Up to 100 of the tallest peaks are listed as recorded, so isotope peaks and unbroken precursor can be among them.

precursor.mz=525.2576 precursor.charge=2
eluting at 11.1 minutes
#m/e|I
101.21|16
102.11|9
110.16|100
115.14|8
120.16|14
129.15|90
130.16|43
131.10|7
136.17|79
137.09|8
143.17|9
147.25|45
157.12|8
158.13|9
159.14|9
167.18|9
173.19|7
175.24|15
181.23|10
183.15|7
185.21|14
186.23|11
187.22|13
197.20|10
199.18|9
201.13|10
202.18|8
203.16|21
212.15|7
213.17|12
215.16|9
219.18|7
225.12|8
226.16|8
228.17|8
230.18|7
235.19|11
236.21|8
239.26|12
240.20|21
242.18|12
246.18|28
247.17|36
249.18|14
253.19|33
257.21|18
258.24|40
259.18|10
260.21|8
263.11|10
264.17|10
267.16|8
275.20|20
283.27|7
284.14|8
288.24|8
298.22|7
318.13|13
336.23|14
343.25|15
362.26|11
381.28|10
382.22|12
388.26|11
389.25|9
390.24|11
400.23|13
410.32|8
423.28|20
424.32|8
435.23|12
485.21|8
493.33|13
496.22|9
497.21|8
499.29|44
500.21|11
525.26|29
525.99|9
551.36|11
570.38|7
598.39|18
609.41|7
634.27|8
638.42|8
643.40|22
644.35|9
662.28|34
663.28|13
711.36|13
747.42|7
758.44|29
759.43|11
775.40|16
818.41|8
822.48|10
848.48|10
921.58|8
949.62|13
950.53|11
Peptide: HDM[Oxidation]VYLQK (prob. 99%)
Modified residues: oxidation on M3 | Calculated mass: 1048.5012 Da | Mass error: -0.5 ppm | Matched intensity: 33% | Protein's organism: Apis mellifera | Observed mass: 1048.501 Da
Matched peaks: 129.15 -> y1-H2O; 136.17 -> imm(Y); 147.25 -> y1; 499.29 -> b4; 258.24 -> y2-NH3; 662.28 -> b5; 253.19 -> b2; 275.20 -> y2; 257.21 -> y2-H2O; 775.40 -> b6; 663.28 -> b5 13C; 400.23 -> b3; 382.22 -> b3-H2O; 235.19 -> b2-H2O; 500.21 -> b4 13C; 388.26 -> y3; 551.36 -> y4; 225.12 -> a2; 747.42 -> a6

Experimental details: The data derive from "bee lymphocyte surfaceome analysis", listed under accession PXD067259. Derived from Apis mellifera. Recorded for this sample: material: hemocytes; extract: cell-surface tryptic shaving peptides. Digestion enzyme: trypsin. Spectra from Orbitrap Exploris 240, fragmentation method HCD. MS2 resolution: low (0.5 m/z tolerance).